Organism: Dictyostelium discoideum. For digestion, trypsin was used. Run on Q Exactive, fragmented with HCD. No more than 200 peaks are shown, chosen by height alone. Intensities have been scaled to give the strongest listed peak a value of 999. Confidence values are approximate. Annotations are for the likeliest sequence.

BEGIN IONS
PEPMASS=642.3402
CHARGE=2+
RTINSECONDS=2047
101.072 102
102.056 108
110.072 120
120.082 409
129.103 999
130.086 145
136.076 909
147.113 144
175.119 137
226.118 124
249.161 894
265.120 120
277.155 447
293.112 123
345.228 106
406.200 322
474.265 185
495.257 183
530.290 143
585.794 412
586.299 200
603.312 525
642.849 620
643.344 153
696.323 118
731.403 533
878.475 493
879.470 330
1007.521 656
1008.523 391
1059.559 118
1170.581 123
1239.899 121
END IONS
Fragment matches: y1 (175.12), y3 (345.23), y4 (474.27), y5 (603.31), y6 (731.40), y7 (878.48), y8 (1007.52), y9 (1170.58), y9++ (585.79), b2 (277.16), b3 (406.20), y8-H2O++ (495.26), a2 (249.16), internal YE-CO (265.12), internal YE (293.11), imm(E) (102.06), imm(F) (120.08), imm(Y) (136.08), y9++ M+1 (586.30), y8 M+1 (1008.52)
Best candidate: IYEFKEELGR
Reliability: 0.99
Mods: none
Formula: C59H90N14O18
Mass error: +7.9 ppm
Bond coverage: 8 of 9
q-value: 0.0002
Organism: Dictyostelium discoideum
Measured neutral mass: 1282.666 Da
Residues the ladder does not order: L8-G9